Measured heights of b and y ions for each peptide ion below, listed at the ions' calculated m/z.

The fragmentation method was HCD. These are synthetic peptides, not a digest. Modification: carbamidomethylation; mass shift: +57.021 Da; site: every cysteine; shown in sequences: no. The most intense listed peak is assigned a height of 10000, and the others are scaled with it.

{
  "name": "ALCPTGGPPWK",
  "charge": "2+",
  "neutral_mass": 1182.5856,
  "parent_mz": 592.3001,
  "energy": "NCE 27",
  "mzs": [147.113, 185.128, 333.192, 345.159, 420.224, 430.245, 500.239, 527.298, 584.319, 641.341, 742.388, 839.441, 999.472],
  "intensities": [300, 1000, 100, 2900, 800, 200, 5898, 700, 400, 800, 700, 10000, 1899],
  "label": ["y1", "b2", "y2", "b3", "y8(2+)", "y3", "y9(2+)", "y4", "y5", "y6", "y7", "y8", "y9"]
}

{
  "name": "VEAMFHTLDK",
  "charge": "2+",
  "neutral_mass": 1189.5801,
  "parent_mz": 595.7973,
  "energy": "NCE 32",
  "mzs": [147.113, 229.118, 262.140, 300.155, 375.224, 380.703, 431.196, 446.223, 476.271, 481.742, 546.263, 613.330, 760.399, 816.371, 891.439, 929.455, 962.476, 1044.482, 1091.519],
  "intensities": [2200, 10000, 1899, 6099, 900, 600, 400, 1100, 3301, 3000, 1700, 3999, 4900, 2000, 3799, 100, 9902, 600, 3101],
  "label": ["y1", "b2", "y2", "b3", "y3", "y6(2+)", "b4", "y7(2+)", "y4", "y8(2+)", "y9(2+)", "y5", "y6", "b7", "y7", "b8", "y8", "b9", "y9"]
}

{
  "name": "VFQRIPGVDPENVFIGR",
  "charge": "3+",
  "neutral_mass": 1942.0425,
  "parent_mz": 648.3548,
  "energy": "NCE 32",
  "mzs": [175.119, 232.140, 247.144, 266.156, 322.698, 345.224, 371.224, 375.203, 399.735, 449.269, 466.253, 492.293, 506.782, 523.767, 531.304, 555.309, 591.361, 619.830, 644.388, 650.338, 676.852, 705.404, 726.386, 784.931, 798.462, 834.447, 848.960, 897.531, 922.494, 931.500, 1012.557, 1046.526, 1202.616, 1238.653, 1299.669, 1352.696],
  "intensities": [900, 2100, 1500, 200, 200, 2200, 200, 300, 500, 200, 6602, 8901, 400, 400, 3701, 200, 3301, 200, 4399, 900, 300, 7998, 400, 700, 2900, 3101, 3000, 3301, 1600, 9199, 10000, 1500, 300, 400, 200, 200],
  "label": ["y1", "y2", "b2", "b4(2+)", "b5(2+)", "y3", "b6(2+)", "b3", "b7(2+)", "b8(2+)", "y8(2+)", "y4", "b9(2+)", "y9(2+)", "b4", "b10(2+)", "y5", "b11(2+)", "b5", "y12(2+)", "b12(2+)", "y6", "b13(2+)", "y14(2+)", "b7", "y7", "y15(2+)", "b8", "y16(2+)", "y8", "b9", "y9", "y11", "b11", "y12", "b12"]
}

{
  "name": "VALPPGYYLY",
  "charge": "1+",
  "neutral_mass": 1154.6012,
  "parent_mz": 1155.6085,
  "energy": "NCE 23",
  "mzs": [381.250, 535.324, 698.387, 775.366, 861.451, 872.419, 974.535, 985.503],
  "intensities": [100, 100, 1200, 300, 1400, 10000, 1801, 1400],
  "label": ["b4", "b6", "b7", "y6", "b8", "y7", "b9", "y8"]
}

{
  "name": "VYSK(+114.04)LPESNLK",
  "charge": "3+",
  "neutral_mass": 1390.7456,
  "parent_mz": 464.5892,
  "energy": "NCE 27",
  "mzs": [147.113, 260.197, 263.139, 296.658, 344.187, 350.171, 353.200, 374.240, 461.272, 521.798, 565.314, 590.314, 592.309, 646.846, 687.367, 705.393, 800.451],
  "intensities": [900, 400, 1600, 200, 4199, 200, 200, 300, 1700, 400, 2100, 1500, 400, 1200, 10000, 600, 2200],
  "label": ["y1", "y2", "b2", "b4(2+)", "y6(2+)", "b3", "b5(2+)", "y3", "y4", "y8(2+)", "y9(2+)", "y5", "b4", "y10(2+)", "y6", "b5", "y7"]
}

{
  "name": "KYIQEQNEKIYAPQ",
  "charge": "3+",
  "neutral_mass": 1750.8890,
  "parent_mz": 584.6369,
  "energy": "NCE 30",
  "mzs": [147.076, 244.129, 292.166, 315.166, 405.250, 533.308, 581.299, 637.841, 662.351, 719.372, 754.891, 790.409, 803.417, 848.451, 904.452, 1033.495, 1161.590, 1274.674],
  "intensities": [2700, 10000, 400, 600, 1000, 400, 300, 1200, 600, 1600, 2800, 400, 300, 200, 300, 1000, 300, 100],
  "label": ["y1", "y2", "b2", "y3", "b3", "b4", "b9(2+)", "b10(2+)", "b5", "b11(2+)", "b12(2+)", "b6", "b13(2+)", "y7", "b7", "b8", "b9", "b10"]
}

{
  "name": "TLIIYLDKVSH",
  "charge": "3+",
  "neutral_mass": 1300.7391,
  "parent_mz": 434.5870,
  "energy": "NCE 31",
  "mzs": [156.077, 215.139, 243.109, 328.223, 342.177, 349.695, 431.227, 470.272, 487.769, 544.311, 585.299, 698.383, 861.446, 974.531],
  "intensities": [7798, 6099, 3999, 500, 1801, 1000, 6499, 2700, 4099, 2000, 4800, 6299, 10000, 1600],
  "label": ["y1", "b2", "y2", "b3", "y3", "y6(2+)", "y7(2+)", "y4", "y8(2+)", "y9(2+)", "y5", "y6", "y7", "y8"]
}

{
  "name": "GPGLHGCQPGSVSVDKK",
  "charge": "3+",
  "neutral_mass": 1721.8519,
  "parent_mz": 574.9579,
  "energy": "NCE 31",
  "mzs": [147.113, 155.081, 212.103, 275.208, 325.187, 338.205, 340.153, 390.235, 404.182, 452.708, 458.759, 462.246, 481.219, 489.303, 524.735, 576.335, 617.785, 631.314, 675.404, 679.298, 699.843, 762.436, 784.896, 807.357, 819.457, 916.510, 961.431, 1048.463],
  "intensities": [1400, 1801, 900, 4800, 300, 400, 700, 1400, 3101, 700, 6699, 1899, 1700, 1100, 2000, 6602, 300, 300, 3501, 1899, 1400, 3899, 1200, 10000, 4900, 9502, 300, 900],
  "label": ["y1", "b2", "b3", "y2", "b4", "y6(2+)", "b7(2+)", "y3", "b8(2+)", "b9(2+)", "y9(2+)", "b5", "b10(2+)", "y4", "b11(2+)", "y5", "b13(2+)", "y12(2+)", "y6", "b7", "y13(2+)", "y7", "y15(2+)", "b8", "y8", "y9", "b10", "b11"]
}

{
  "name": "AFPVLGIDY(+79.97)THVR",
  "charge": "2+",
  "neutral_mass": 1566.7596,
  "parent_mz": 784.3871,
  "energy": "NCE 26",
  "mzs": [175.119, 219.113, 316.166, 415.234, 512.294, 528.318, 577.274, 585.340, 675.334, 698.424, 748.869, 755.324, 870.351, 983.435, 1040.456, 1153.540, 1252.609, 1349.661],
  "intensities": [400, 400, 800, 1100, 200, 700, 1300, 400, 10000, 100, 300, 600, 1500, 900, 4700, 1899, 300, 500],
  "label": ["y1", "b2", "b3", "b4", "y4", "b5", "y9(2+)", "b6", "y11(2+)", "b7", "y12(2+)", "y5", "y6", "y7", "y8", "y9", "y10", "y11"]
}

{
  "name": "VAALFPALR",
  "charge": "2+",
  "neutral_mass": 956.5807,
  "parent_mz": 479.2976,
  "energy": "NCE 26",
  "mzs": [171.113, 175.119, 228.650, 242.150, 302.184, 355.234, 358.726, 359.240, 394.245, 456.293, 502.302, 603.361, 716.445, 787.482, 858.520],
  "intensities": [5498, 300, 300, 5498, 1200, 1200, 200, 200, 200, 9600, 400, 10000, 4399, 9199, 2900],
  "label": ["b2", "y1", "y4(2+)", "b3", "y5(2+)", "b4", "y6(2+)", "y3", "y7(2+)", "y4", "b5", "y5", "y6", "y7", "y8"]
}

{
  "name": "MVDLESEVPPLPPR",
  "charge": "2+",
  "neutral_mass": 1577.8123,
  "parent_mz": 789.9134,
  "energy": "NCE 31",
  "mzs": [175.119, 231.116, 272.172, 346.143, 369.224, 459.227, 579.361, 588.270, 676.414, 775.482, 804.344, 903.413, 904.525, 991.557, 1120.600, 1233.684, 1348.711],
  "intensities": [1100, 900, 1000, 2600, 3501, 1700, 400, 400, 10000, 1700, 900, 200, 700, 3401, 3000, 300, 1500],
  "label": ["y1", "b2", "y2", "b3", "y3", "b4", "y5", "b5", "y6", "y7", "b7", "b8", "y8", "y9", "y10", "y11", "y12"]
}